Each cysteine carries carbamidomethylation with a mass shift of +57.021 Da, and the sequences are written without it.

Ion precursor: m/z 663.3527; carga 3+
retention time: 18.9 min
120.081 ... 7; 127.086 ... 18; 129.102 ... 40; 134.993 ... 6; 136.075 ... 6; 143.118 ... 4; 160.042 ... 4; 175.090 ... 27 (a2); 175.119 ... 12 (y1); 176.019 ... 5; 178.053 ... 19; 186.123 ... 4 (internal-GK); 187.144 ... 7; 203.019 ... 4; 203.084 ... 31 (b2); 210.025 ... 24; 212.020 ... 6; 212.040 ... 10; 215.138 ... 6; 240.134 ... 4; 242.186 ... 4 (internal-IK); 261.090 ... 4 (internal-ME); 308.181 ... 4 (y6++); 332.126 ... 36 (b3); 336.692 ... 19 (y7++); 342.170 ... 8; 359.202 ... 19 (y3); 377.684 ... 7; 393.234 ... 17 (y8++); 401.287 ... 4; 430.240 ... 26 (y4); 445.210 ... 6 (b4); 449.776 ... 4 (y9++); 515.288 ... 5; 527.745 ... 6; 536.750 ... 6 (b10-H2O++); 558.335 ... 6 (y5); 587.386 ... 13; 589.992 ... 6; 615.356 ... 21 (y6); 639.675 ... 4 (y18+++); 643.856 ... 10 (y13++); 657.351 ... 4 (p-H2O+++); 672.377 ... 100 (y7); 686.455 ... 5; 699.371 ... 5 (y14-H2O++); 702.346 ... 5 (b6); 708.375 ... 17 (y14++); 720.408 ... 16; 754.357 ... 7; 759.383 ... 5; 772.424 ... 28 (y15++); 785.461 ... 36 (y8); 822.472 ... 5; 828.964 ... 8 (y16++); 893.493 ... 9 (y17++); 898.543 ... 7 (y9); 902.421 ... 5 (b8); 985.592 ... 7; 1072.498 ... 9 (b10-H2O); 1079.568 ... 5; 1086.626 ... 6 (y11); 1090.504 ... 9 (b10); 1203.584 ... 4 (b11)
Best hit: AMEIKEAETSLLGGKAPSR
How sure: 0.99
Elemental formula: C84H146N24O29S; Calculated mass: 1987.0408 Da; Precursor mass error: -2.3 ppm; Bonds covered: 15 of 18; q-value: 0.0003; Protein's organism: Mus musculus; Precursor neutral mass: 1987.036 Da

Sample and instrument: The sample originates from Mus musculus. Sample conditions: material: testis lysate; time: 17-18 days postpartum; treatment: anti-DICER immunoprecipitation; extract: immunoprecipitate, on-bead trypsin digest. Enzyme used for proteolysis: trypsin. For these measurements the instrument was Q Exactive HF-X and fragmentation was done by HCD.